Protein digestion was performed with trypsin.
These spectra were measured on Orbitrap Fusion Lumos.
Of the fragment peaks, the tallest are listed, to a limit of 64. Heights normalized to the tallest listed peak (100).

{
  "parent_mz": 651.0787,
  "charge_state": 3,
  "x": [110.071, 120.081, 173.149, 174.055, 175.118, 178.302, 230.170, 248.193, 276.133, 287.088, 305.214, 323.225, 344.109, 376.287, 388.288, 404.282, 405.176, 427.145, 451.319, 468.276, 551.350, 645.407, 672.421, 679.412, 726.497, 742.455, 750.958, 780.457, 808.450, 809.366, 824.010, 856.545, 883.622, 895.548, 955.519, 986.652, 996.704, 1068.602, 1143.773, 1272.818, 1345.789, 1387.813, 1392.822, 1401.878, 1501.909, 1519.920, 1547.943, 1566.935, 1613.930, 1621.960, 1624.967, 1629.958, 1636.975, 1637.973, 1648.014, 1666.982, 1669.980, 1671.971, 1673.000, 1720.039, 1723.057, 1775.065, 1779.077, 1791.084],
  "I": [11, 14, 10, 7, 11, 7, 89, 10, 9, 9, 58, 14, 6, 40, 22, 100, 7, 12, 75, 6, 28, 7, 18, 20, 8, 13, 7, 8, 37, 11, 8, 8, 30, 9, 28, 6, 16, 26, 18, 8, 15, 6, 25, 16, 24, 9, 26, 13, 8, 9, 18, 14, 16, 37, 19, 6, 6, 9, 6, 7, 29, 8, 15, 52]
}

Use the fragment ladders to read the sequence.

Precursor neutral mass is 1950.214 Da (m/z 651.0787, charge state 3+).

y series, C-terminal end first, starting from the mass of water plus a proton (19.018):
y1 451.319: +432.301 = K(+304.21)
y2 883.622: +432.303 = K(+304.21)
y3 996.704: +113.082 = L/I
y4 1143.773: +147.069 = F
y5 1272.818: +129.045 = E
y7 1547.943: +275.125 = a gap (could be F + Q, in either order)
What remains between the final y ion and the whole peptide (MH+)? 403.28 = V with the terminal +304.21

b series, N-terminal residue first, counted from a proton (1.007):
b1 404.282: +403.275 = V with the terminal +304.21
b2 551.350: +147.068 = F
b3 679.412: +128.062 = Q
b4 808.450: +129.038 = E
b5 955.519: +147.069 = F
b6 1068.602: +113.083 = L/I
Difference between MH+ less water and the last b ion: 864.61 = a gap consistent with K(+304.21) + K(+304.21)

[TMTpro]-VFQEFIK[TMTpro]K[TMTpro] matches; calculated mass 1950.212 Da. These steps cannot tell L from I.

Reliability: 99%
What each peak is:
  404.282 b1
  451.319 y1
  305.214 cleaved tag
  376.287 a1
  808.450 b4
  883.622 y2
  955.519 b5
  551.350 b2
  1547.943 y7
  1068.602 b6
  679.412 b3
  1143.773 y4
  996.704 y3
  120.081 imm F
  276.133 int FQ
  1272.818 y5
  780.457 a4
  750.958 b7++
  405.176 int FQE
  645.407 prec-NH3+++